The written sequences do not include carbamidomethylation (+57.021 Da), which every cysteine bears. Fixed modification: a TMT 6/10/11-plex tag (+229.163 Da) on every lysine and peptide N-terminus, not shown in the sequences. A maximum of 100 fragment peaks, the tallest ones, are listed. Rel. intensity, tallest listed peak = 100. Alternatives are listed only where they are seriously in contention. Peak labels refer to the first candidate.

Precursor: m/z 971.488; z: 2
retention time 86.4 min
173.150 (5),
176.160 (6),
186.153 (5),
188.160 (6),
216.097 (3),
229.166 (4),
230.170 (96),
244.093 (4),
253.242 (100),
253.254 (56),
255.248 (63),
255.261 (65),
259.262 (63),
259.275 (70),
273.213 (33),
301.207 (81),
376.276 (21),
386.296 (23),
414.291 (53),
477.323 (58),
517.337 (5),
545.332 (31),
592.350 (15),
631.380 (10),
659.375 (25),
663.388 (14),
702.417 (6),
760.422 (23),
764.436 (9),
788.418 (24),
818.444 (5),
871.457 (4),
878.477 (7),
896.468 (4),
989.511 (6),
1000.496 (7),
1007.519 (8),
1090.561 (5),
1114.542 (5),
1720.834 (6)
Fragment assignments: 376.276 (y_1 +K); 477.323 (y_2 +T); 592.350 (y_3 +D); 663.388 (y_4 +A); 764.436 (y_5 +T); 878.477 (y_6 +N); 1007.519 (y_7 +E); 301.207 (b_1 +A); 414.291 (b_2 +I); 545.332 (b_3 +M); 659.375 (b_4 +N); 788.418 (b_5 +E); 989.511 (y_7-H2O); 1090.561 (y_8-CH4SO); 871.457 (b_6-CH4SO); 1000.496 (b_7-CH4SO); 1114.542 (b_8-CH4SO); 273.213 (a_1); 386.296 (a_2); 517.337 (a_3); 631.380 (a_4); 760.422 (a_5); 230.170 (cleaved tag)
Top candidate: AIMNEM[Oxidation]ENTADTK - high, 99%
Molecular formula: C74[13C]8H138N18[15N]2O29S2
Explained intensity: 54%
Bonds covered: 12 of 12
Order taken from the database: none

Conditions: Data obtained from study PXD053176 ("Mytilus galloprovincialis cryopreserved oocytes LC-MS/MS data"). Biological source: Mytilus galloprovincialis. Conditions of this sample: material: oocytes; multiplexed conditions: seawater control, DMSO 1.5 M, ethylene glycol 1.5 M, each cryoprotectant with flash freezing or monitored slow freezing; fraction: 3. Digestion protease: trypsin. Mass spectrometer used: LTQ Orbitrap Elite.